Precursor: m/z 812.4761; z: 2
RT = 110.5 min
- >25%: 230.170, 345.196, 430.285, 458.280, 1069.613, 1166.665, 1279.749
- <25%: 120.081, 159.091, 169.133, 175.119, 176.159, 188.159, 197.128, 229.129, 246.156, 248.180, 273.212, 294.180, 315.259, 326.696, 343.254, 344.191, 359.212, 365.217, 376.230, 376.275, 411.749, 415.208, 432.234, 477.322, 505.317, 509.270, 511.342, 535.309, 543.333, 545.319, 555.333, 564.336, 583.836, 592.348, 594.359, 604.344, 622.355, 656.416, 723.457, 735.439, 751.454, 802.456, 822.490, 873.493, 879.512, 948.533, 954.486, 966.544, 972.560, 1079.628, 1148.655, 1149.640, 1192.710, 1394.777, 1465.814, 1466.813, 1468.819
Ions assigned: 175.119 y1, 246.156 y2, 432.234 y3, 545.319 y4, 802.456 y7, 873.493 y8, 972.560 y9, 1069.613 y10, 535.309 y10++, 1166.665 y11, 583.836 y11++, 1279.749 y12, 345.196 b1, 458.280 b2, 555.333 b3, 751.454 b5, 822.490 b6, 879.512 b7, 966.544 b8, 1079.628 b9, 1192.710 b10, 229.129 y2-NH3, 415.208 y3-NH3, 1148.655 y11-H2O, 1149.640 y11-NH3, 948.533 b8-H2O, 430.285 a2, 723.457 a5, 169.133 int PV-CO, 197.128 int PV, 294.180 int PPV, 365.217 int PPVA, 509.270 int PPVAGS, 159.091 immonium W, 230.170 whole tag
Possible sequences:
#1 (tmt)-DLPPVAGSIIWAR [99%]
Mods: a TMT 6/10/11-plex tag on the N-terminus | Calculated monoisotopic mass: 1622.9347 Da | Precursor mass error: +1.8 ppm | Backbone bonds with an ion: 12 of 12 | Neutral mass: 1622.938 Da | Order not shown by the fragments: none

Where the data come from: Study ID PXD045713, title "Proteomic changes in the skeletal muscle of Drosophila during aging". Species: Drosophila melanogaster. Recorded for this sample: run type: fraction series; strain: w1118; material: thorax (skeletal muscle), male; mixed conditions: age 1 week and 8 weeks; fraction: 1. enzyme=trypsin. Fragment spectra were generated by HCD and measured on Orbitrap Fusion.